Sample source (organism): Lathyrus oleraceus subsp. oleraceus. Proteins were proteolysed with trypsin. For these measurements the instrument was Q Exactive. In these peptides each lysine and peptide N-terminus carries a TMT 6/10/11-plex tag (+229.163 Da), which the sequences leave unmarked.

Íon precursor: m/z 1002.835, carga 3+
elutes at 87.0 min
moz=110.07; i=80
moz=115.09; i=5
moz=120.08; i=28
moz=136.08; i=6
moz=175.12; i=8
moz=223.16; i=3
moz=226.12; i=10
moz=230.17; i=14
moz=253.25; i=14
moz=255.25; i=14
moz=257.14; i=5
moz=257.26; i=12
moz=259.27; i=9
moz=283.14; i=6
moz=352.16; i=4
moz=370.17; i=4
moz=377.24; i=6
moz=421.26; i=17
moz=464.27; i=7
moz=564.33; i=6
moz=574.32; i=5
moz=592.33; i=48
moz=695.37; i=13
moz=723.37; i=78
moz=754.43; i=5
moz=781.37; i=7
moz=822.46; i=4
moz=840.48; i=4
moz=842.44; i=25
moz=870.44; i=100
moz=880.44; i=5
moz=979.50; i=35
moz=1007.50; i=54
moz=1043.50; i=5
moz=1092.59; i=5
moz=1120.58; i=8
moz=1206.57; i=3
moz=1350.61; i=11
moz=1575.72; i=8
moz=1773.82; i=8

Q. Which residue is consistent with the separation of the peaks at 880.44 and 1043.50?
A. A gap of 163.06 fits tyrosine (Y), residue mass 163.06.

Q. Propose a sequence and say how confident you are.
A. FSQMFHLIPTPQGSYYVMNDVFR
ID confidence: confident

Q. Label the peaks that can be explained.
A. b5+ (870.44) | imm(H) (110.07) | b4+ (723.37) | b6+ (1007.50) | b3+ (592.33) | a6+ (979.50) | imm(F) (120.08) | a5+ (842.44) | y3+ (421.26) | intact tag (230.17) | a4+ (695.37) | y11+ (1350.61) | PQ internal (226.12) | y13+ (1575.72) | y1+ (175.12) | b7+ (1120.58) | y15+ (1773.82) | b2+ (464.27) | y6+ (781.37) | a3+ (564.33) | imm(Y) (136.08) | b1+ (377.24) | PQG internal (283.14) | a7+ (1092.59) | y7+ (880.44) | y8+ (1043.50) | b3-H2O+ (574.32) | PQGS internal (370.17) | y9+ (1206.57)

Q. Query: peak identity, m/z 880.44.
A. That peak, m/z 880.44, is y7+: the last 7 residues (VMNDVFR), charge 1+.

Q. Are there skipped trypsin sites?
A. No.

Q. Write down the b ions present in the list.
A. b1, b2, b3, b4, b5, b6 and b7.